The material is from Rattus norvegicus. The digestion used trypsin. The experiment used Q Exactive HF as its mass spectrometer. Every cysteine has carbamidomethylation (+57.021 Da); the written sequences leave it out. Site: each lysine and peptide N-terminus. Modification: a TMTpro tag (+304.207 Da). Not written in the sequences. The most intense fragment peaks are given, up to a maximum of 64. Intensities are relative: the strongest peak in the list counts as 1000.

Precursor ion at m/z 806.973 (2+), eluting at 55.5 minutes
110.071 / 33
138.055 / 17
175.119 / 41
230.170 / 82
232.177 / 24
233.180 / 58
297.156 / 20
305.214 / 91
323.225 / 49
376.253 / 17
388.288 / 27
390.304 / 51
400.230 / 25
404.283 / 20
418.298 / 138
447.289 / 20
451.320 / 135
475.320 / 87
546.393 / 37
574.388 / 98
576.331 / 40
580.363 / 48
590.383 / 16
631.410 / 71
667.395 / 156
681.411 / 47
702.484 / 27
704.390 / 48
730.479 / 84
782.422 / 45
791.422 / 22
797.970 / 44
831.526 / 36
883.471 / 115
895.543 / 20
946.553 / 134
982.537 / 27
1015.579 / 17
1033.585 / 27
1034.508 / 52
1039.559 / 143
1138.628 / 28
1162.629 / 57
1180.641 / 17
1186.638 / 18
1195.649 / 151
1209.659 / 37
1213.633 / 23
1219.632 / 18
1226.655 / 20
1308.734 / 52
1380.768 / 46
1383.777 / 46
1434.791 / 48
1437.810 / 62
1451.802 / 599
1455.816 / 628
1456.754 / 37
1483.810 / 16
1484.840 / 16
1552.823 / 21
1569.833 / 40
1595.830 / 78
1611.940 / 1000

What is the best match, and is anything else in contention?
LGVGVTDSEK, 99%

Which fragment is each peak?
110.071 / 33 [unknown]
138.055 / 17 [unknown]
175.119 / 41 [unknown]
230.170 / 82 [unknown]
232.177 / 24 [unknown]
233.180 / 58 [unknown]
297.156 / 20 [unknown]
305.214 / 91 [intact tag]
323.225 / 49 [unknown]
376.253 / 17 [unknown]
388.288 / 27 [unknown]
390.304 / 51 [a1]
400.230 / 25 [unknown]
404.283 / 20 [unknown]
418.298 / 138 [b1]
447.289 / 20 [unknown]
451.320 / 135 [y1]
475.320 / 87 [b2]
546.393 / 37 [a3]
574.388 / 98 [b3]
576.331 / 40 [unknown]
580.363 / 48 [y2]
590.383 / 16 [unknown]
631.410 / 71 [b4]
667.395 / 156 [y3]
681.411 / 47 [unknown]
702.484 / 27 [a5]
704.390 / 48 [unknown]
730.479 / 84 [b5]
782.422 / 45 [y4]
791.422 / 22 [unknown]
797.970 / 44 [prec-H2O 2+]
831.526 / 36 [b6]
883.471 / 115 [y5]
895.543 / 20 [unknown]
946.553 / 134 [b7]
982.537 / 27 [y6]
1015.579 / 17 [b8-H2O]
1033.585 / 27 [b8]
1034.508 / 52 [unknown]
1039.559 / 143 [y7]
1138.628 / 28 [y8]
1162.629 / 57 [b9]
1180.641 / 17 [unknown]
1186.638 / 18 [unknown]
1195.649 / 151 [y9]
1209.659 / 37 [unknown]
1213.633 / 23 [unknown]
1219.632 / 18 [unknown]
1226.655 / 20 [unknown]
1308.734 / 52 [unknown]
1380.768 / 46 [unknown]
1383.777 / 46 [unknown]
1434.791 / 48 [unknown]
1437.810 / 62 [unknown]
1451.802 / 599 [unknown]
1455.816 / 628 [unknown]
1456.754 / 37 [unknown]
1483.810 / 16 [unknown]
1484.840 / 16 [unknown]
1552.823 / 21 [unknown]
1569.833 / 40 [unknown]
1595.830 / 78 [unknown]
1611.940 / 1000 [unknown]
Another precursor seems to contribute: AAEQSQDAEGGAGEEAPEPAQTLTEK, charge 4, m/z 806.40; its peaks: 447.289 (b2); 576.331 (b3); 681.411 (y3); 704.390 (b4); 791.422 (b5); 895.543 (y5); 1034.508 (b7)